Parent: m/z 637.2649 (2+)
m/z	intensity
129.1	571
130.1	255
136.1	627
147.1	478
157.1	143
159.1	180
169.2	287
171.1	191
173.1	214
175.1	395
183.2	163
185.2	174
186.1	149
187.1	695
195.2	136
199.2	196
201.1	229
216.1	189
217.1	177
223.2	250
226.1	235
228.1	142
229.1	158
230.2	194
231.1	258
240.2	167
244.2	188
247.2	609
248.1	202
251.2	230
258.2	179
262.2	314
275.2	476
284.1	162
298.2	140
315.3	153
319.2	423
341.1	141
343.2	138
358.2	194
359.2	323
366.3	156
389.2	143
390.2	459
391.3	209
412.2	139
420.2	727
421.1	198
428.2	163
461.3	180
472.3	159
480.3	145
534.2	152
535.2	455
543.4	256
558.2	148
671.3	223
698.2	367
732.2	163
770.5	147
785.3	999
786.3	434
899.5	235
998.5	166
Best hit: (pyro)-QYDVSYDTGDK
Confidence in the match: 99%
Elemental formula: C55H76N12O23
Cleavages seen: 9 of 10
Protein: Glutamate decarboxylase 1 (Gad1, P48318)
Position in protein: 440-450
Taxon: Mus musculus
Precursor neutral mass: 1272.515 Da
Order taken from the database: Q1-Y2
Ions assigned: y1 = 147.1, y2 = 262.2, y3 = 319.2, y4 = 420.2, y5 = 535.2, y6 = 698.2, y7 = 785.3, b2 = 275.2, b3 = 390.2, y1-H2O = 129.1, b2-NH3 = 258.2, b4-NH3 = 472.3, b5-H2O = 558.2, a2 = 247.2, a4 = 461.3, Y immonium = 136.1, y4 isotope = 421.1, y7 isotope = 786.3

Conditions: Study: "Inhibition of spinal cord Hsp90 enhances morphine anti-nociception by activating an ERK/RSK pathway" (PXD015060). The sample comes from Mus musculus. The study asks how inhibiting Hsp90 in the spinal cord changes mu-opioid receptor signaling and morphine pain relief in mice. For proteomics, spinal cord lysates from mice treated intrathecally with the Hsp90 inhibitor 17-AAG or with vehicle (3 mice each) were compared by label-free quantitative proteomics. Sample conditions: material: spinal cord lysate; extract: SDS-PAGE gel slice, in-gel trypsin digest. Instrument: Orbitrap Fusion Lumos. Low-resolution MS/MS; allow 0.5 m/z on fragment masses.